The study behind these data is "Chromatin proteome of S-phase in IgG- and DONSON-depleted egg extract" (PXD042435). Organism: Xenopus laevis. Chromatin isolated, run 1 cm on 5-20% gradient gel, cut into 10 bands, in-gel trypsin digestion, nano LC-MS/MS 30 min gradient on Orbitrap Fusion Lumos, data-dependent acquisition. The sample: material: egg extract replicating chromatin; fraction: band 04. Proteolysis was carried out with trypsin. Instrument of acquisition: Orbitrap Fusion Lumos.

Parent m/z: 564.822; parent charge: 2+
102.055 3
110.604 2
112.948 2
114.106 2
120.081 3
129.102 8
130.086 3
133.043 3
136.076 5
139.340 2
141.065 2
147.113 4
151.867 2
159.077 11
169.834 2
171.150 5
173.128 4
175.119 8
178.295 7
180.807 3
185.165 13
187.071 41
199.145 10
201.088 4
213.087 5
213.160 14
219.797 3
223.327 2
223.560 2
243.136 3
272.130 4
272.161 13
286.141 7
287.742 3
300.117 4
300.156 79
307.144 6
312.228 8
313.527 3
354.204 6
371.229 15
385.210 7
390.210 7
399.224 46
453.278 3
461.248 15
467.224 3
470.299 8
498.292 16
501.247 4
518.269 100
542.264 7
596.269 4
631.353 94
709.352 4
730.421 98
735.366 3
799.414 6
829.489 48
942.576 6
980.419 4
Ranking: {"GEIVVIGATNR": "99%"}
PTMs: none | Intensity explained: 82% | Bond coverage: 8 of 10 | Observed mass: 1127.629 Da | Residues whose order the peaks leave open: G1-E2, T9-N10
Explained peaks:
- 518.269: y5
- 730.421: y7
- 631.353: y6
- 300.156: b3
- 829.489: y8
- 399.224: b4
- 187.071: b2
- 498.292: b5
- 371.229: a4
- 461.248: y4
- 213.160: int. IV
- 185.165: int. IV-CO
- 272.161: a3
- 159.077: a2
- 199.145: int. VV
- 175.119: y1
- 470.299: a5
- 312.228: int. IVV
- 390.210: y3
- 942.576: y9
- 171.150: int. VV-CO
- 501.247: y5-NH3
- 102.055: imm E
- 243.136: int. EI